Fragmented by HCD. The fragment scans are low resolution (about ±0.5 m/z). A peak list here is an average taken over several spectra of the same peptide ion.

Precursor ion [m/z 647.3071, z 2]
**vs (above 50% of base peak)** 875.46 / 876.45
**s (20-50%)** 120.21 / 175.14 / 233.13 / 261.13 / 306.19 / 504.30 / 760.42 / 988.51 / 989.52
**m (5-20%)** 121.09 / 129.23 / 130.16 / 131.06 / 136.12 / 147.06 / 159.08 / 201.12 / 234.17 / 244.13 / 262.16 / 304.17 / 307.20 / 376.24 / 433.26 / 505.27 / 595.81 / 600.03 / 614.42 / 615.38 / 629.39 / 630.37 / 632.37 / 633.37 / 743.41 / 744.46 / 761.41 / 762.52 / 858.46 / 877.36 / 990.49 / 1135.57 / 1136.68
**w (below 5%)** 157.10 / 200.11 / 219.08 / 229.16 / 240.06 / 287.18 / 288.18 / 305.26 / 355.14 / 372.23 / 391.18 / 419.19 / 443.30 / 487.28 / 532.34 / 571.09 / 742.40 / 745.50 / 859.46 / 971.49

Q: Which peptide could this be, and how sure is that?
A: SAFIDQQAEER
Estimated probability: 99%

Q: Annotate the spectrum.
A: F immonium = 120.21 | a2 = 131.06 | y1-18 = 157.10 | b2 = 159.08 | y1 = 175.14 | y2-17 = 287.18 | b3-18 = 288.18 | y2 = 304.17 | b3 = 306.19 | a4 = 391.18 | b4 = 419.19 | y3 = 433.26 | y4-17 = 487.28 | y4 = 504.30 | y4 isotope = 505.27 | y5-18 = 614.42 | y5-17 = 615.38 | y5 = 632.37 | y6-18 = 742.40 | y6-17 = 743.41 | y6-17 isotope = 744.46 | y6 = 760.42 | y6 isotope = 761.41 | y7-17 = 858.46 | y7-17 isotope = 859.46 | y7 = 875.46 | y7 isotope = 876.45 | y8-17 = 971.49 | y8 = 988.51 | y8 isotope = 989.52 | b9 = 990.49 | y9 = 1135.57 | y9 isotope = 1136.68

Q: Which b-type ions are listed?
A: b2, b3, b4 and b9.

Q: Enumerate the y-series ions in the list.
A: y1, y2, y3, y4, y5, y6, y7, y8 and y9.

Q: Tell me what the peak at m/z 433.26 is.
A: The peak at m/z 433.26 is the ion y3, which here means the last 3 residues (EER), charge 1+.